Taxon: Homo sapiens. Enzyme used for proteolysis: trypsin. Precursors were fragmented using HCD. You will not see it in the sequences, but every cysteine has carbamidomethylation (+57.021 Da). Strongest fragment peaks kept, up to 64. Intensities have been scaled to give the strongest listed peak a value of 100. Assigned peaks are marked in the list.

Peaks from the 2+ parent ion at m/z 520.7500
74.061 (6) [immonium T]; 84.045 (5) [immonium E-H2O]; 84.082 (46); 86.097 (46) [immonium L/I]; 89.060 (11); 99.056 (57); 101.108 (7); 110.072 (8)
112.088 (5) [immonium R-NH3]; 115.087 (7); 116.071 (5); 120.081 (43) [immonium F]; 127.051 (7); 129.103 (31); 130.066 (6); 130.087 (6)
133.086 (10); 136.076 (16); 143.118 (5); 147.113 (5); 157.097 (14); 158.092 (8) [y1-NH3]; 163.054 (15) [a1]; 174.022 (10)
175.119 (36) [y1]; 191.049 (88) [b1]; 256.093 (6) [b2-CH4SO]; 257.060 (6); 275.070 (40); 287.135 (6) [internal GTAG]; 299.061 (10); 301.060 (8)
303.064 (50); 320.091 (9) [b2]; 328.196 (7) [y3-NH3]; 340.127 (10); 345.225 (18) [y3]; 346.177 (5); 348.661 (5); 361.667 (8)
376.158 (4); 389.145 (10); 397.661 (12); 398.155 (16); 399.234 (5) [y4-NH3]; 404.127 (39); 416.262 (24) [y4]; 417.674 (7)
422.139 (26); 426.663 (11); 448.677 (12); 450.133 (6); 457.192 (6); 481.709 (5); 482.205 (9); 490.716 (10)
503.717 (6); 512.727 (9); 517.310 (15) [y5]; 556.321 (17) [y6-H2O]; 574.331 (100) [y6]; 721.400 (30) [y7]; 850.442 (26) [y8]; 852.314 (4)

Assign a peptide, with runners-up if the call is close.
- [+43.0058]-M[+15.9949]EFGTAGLR (confidence 0.90)

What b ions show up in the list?
b1 and b2.

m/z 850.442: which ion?
m/z 850.442 represents y8, namely the last 8 residues (EFGTAGLR), charge 1+.

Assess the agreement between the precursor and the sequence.
The calculated value is m/z 520.7451, and the resulting error is +9.4 ppm.